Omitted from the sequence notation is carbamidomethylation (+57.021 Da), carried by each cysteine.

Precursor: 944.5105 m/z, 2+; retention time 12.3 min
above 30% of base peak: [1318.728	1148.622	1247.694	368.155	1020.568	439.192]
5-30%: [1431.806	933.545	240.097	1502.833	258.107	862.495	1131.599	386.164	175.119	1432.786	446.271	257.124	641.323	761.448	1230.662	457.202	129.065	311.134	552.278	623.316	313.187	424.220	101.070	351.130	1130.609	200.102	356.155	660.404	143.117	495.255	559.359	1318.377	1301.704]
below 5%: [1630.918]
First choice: EQQALAVQSATTTLSALR
Est. probability: 99%
Competing matches: none close
Formula: C79H138N24O29
Precursor error: +0.2 ppm
Share of listed intensity explained: 92%
Cleavages seen: 14 of 17
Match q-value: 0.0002
Neutral mass: 1887.006 Da
Identified fragments: {"101.070": "imm(Q)", "175.119": "y1", "200.102": "internal QA", "240.097": "b2-H2O", "257.124": "internal QQ", "258.107": "b2", "313.187": "internal QAL", "368.155": "b3-H2O", "386.164": "b3", "439.192": "b4-H2O", "446.271": "y4", "457.202": "b4", "552.278": "b5-H2O", "559.359": "y5", "623.316": "b6-H2O", "641.323": "b6", "660.404": "y6", "761.448": "y7", "862.495": "y8", "933.545": "y9", "1020.568": "y10", "1130.609": "y11-H2O", "1131.599": "y11-NH3", "1148.622": "y11", "1230.662": "y12-NH3", "1247.694": "y12", "1301.704": "y13-NH3", "1318.728": "y13", "1431.806": "y14", "1502.833": "y15", "1630.918": "y16"}

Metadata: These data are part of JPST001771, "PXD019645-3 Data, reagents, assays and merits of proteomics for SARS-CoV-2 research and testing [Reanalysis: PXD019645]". The sample was digested using trypsin. Instrument for these spectra: Orbitrap Fusion Lumos.